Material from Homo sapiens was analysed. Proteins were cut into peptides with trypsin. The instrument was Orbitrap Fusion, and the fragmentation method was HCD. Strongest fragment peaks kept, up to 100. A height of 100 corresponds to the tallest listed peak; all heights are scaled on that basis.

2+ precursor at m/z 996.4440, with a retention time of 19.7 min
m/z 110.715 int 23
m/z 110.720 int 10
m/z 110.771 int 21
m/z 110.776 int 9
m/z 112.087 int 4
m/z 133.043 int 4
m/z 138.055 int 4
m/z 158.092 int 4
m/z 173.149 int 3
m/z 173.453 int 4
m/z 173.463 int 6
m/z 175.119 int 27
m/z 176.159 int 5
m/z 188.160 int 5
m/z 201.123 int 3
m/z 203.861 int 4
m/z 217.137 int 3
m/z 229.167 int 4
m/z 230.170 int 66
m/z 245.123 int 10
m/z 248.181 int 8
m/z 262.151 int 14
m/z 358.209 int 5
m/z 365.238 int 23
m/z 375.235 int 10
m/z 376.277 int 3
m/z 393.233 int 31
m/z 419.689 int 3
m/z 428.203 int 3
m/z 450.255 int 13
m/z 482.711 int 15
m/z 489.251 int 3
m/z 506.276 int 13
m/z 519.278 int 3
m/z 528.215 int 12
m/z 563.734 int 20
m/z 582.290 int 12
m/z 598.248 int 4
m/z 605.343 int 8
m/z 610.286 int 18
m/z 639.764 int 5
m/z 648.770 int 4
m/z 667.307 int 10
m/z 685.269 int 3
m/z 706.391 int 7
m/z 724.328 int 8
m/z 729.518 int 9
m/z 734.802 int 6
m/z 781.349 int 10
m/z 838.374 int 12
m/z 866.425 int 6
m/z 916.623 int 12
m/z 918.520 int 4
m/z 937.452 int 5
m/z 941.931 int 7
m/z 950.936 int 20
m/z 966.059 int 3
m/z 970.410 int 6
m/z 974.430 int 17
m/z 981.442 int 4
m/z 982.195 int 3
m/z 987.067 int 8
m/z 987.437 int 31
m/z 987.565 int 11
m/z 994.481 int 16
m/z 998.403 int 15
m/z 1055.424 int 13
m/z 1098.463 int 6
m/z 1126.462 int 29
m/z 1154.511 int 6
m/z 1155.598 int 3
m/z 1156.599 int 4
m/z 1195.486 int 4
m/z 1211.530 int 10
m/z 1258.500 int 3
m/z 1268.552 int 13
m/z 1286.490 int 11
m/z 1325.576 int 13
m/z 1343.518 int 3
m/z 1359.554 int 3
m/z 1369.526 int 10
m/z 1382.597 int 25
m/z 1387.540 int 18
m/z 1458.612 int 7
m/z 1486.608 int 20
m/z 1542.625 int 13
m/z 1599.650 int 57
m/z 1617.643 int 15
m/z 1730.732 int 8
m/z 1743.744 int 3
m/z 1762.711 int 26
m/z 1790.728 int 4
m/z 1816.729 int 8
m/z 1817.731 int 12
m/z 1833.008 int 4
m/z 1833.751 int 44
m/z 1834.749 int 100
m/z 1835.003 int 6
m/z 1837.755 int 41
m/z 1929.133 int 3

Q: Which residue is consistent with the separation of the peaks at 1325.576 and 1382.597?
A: It works out to 57.021, which fits glycine (G) (residue mass 57.021).

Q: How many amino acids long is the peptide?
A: The peptide has 17 residues.

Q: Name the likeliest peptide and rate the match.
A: [TMT6plex]-YGC[Carbamidomethyl]GGGGC[Carbamidomethyl]GAC[Carbamidomethyl]TVMISR
Confidence: very strong, 99%
Other possibilities: none found

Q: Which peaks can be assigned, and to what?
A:
y1	175.119
y2	262.151
y3	375.235
y4	506.276
y5	605.343
y6	706.391
y7	866.425
y8	937.452
y9	994.481
y10	1154.511
y11	1211.530
y12	1268.552
y13	1325.576
y14	1382.597
y15	1542.625
y16	1599.650
b1	393.233
b2	450.255
b3	610.286
b4	667.307
b5	724.328
b6	781.349
b7	838.374
b8	998.403
b9	1055.424
b10	1126.462
b11	1286.490
b12	1387.540
b13	1486.608
b14	1617.643
b15	1730.732
y1-NH3	158.092
y2-NH3	245.123
y3-NH3	358.209
y4-NH3	489.251
b12-H2O	1369.526
a1	365.238
a3	582.290
a8	970.410
a10	1098.463
a11	1258.500
a13	1458.612
prec-H2O^2	987.437
internal TV	201.123
imm(R-NH3)	112.087
imm(C(cam))	133.043
cleaved tag	230.170

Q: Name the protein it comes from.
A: Aldehyde oxidase (AOX1, Q06278), residues 42 to 58.

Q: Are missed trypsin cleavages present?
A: No missed cleavages.